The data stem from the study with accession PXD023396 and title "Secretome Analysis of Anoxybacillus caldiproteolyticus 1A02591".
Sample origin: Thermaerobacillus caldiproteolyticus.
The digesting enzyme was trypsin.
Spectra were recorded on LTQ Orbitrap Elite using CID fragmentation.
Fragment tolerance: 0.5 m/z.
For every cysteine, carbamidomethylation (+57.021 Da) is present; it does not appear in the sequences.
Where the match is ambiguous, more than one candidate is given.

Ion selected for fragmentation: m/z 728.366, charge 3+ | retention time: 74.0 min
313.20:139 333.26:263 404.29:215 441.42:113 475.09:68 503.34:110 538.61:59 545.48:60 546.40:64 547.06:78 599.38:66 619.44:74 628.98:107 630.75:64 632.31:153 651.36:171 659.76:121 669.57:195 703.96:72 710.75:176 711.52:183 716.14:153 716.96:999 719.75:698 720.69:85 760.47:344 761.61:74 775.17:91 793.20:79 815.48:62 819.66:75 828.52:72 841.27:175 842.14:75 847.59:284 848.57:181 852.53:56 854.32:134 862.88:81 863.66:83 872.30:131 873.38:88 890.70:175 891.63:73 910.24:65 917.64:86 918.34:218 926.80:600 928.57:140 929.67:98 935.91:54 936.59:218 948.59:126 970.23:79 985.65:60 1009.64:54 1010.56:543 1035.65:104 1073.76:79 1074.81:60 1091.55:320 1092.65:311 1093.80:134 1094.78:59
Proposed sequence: AAAVQSATDLYGSTSQEVASVK, probability 0.99
PTMs: none; Chemical formula: C92H151N25O36; Calculated mass: 2182.0754 Da; Explained intensity: 37%; Cleavages seen: 16 of 21; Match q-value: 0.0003; Organism: Thermaerobacillus caldiproteolyticus; Precursor neutral mass: 2182.076 Da; Residues whose order the peaks leave open: T8-D9, S20-K22
Assigned peaks:
313.20  b4+
333.26  y3+
404.29  y4+
441.42  b5+
503.34  y5+
546.40  b11++
547.06  y11++
599.38  b7+
619.44  y12-H2O++
632.31  y6+
760.47  y7+
761.61  y7+ isotope
793.20  y15++
815.48  b9+
828.52  y16++
841.27  b17++
847.59  y8+
848.57  y8+ isotope
872.30  y17++
890.70  b18++
928.57  b10+
929.67  b10+ isotope
935.91  y18++
948.59  y9+
985.65  y19++
1035.65  y10+
1091.55  b11+